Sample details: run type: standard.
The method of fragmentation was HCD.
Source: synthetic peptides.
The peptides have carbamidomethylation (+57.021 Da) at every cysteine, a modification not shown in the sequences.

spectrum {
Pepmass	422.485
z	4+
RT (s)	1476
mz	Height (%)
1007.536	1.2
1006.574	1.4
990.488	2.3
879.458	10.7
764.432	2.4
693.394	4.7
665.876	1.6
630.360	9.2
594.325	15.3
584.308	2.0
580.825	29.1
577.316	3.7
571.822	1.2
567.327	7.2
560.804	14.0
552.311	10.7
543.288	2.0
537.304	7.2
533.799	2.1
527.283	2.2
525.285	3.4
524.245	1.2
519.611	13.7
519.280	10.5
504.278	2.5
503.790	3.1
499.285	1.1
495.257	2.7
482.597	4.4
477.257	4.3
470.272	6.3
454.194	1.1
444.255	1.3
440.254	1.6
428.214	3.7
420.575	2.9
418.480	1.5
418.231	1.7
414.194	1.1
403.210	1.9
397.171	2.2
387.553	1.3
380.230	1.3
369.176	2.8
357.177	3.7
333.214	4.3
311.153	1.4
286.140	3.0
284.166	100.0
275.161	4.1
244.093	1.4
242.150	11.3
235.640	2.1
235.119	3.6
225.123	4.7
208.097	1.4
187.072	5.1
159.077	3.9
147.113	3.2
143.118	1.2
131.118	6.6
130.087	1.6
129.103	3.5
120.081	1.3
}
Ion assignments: 284.166 y5++, 580.825 y11++, 560.804 b11++, 242.150 b2, 552.311 y10++, 630.360 y12++, 567.327 y5, 537.304 internal PPKVD, 470.272 y4, 187.072 internal DA, 225.123 b2-NH3, 482.597 y14+++, 333.214 y3, 275.161 y5-H2O++, 159.077 internal DA-CO, 428.214 b4, 357.177 b3, 235.119 internal PH, 129.103 y1-H2O, 525.285 y15+++, 147.113 y1, 503.790 y9++, 286.140 internal DAV, 420.575 y12+++, 527.283 b5, 235.640 y4++, 584.308 b6, 418.231 precursor-NH3++++, 440.254 internal PKVD, 130.087 y1-NH3, 665.876 y13++, 418.480 precursor-NH3++++ iso1, 244.093 internal QD, 1006.574 y9, 387.553 y11+++, 444.255 y13+++, 380.230 internal GPPK, 571.822 y11-H2O++, 499.285 a5
Hits:
1) LQDAVGPPKVDPHSVK | 99%
Molecular formula: C75H123N21O23
Matched intensity: 73%
Neutral mass: 1685.911 Da
Residues the ladder does not order: P8-D11, S14-V15